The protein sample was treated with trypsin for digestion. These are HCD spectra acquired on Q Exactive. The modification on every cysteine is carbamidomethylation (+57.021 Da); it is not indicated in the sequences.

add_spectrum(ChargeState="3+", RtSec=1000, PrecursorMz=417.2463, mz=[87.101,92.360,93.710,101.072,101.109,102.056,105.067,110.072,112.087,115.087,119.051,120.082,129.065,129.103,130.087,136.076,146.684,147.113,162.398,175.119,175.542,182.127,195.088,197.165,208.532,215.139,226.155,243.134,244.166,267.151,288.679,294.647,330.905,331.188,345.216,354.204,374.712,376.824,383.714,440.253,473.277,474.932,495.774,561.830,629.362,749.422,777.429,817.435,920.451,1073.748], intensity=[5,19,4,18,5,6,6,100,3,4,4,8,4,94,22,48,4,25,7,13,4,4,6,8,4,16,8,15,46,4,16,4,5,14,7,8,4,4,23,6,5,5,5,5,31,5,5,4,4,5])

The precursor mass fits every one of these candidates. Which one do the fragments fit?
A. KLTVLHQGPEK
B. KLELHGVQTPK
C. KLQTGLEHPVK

Option B, KLELHGVQTPK.

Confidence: very high
Labelled peaks: 101.07 is immonium Q; 101.11 is a1; 102.06 is immonium E; 110.07 is immonium H; 129.10 is y1-H2O; 130.09 is y1-NH3; 147.11 is y1; 195.09 is int(HG); 215.14 is int(LE-CO); 226.16 is y2-H2O; 243.13 is int(LE); 244.17 is y2; 331.19 is b6-NH3^2+; 345.22 is y3; 354.20 is b3-NH3; 374.71 is y7-H2O^2+; 383.71 is y7^2+; 440.25 is y8^2+; 473.28 is y4; 495.77 is y9-H2O^2+; 629.36 is y6